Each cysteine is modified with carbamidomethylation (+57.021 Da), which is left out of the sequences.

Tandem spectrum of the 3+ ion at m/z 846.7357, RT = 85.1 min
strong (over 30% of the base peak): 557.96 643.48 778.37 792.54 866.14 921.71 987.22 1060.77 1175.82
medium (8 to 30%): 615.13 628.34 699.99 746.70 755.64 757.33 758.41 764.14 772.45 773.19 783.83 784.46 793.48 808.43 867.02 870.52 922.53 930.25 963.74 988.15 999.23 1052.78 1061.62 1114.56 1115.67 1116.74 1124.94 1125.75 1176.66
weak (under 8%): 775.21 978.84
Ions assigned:
* 557.96 = y9 2+
* 628.34 = y5
* 643.48 = y11 2+
* 699.99 = y12 2+
* 757.33 = y6
* 758.41 = y6 isotope
* 764.14 = y13 2+
* 792.54 = y14 2+
* 808.43 = b7
* 866.14 = y15 2+
* 870.52 = y7
* 930.25 = y16 2+
* 978.84 = y17-NH3 2+
* 987.22 = y17 2+
* 1060.77 = y18 2+
* 1114.56 = y9
* 1115.67 = y9 isotope
* 1124.94 = y19 2+
* 1175.82 = y20 2+
Ranking:
* STTEFNQFGQIGNPFIETENHK (firm)
Calculated mass: 2537.1823 Da
Bond coverage: 14 of 21
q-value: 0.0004
Neutral mass: 2537.185 Da

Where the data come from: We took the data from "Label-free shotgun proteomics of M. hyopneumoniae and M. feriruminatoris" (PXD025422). The study covers Mesomycoplasma hyopneumoniae 232 and Mycoplasma feriruminatoris. Sample details: strain: 232; material: cells; medium: Hayflick medium without glucose with 0.5% sodium pyruvate; time: 48 h growth. The digestion used trypsin. Spectra were recorded on LTQ Orbitrap Velos using CID fragmentation. Low-resolution MS/MS; allow 0.5 m/z on fragment masses.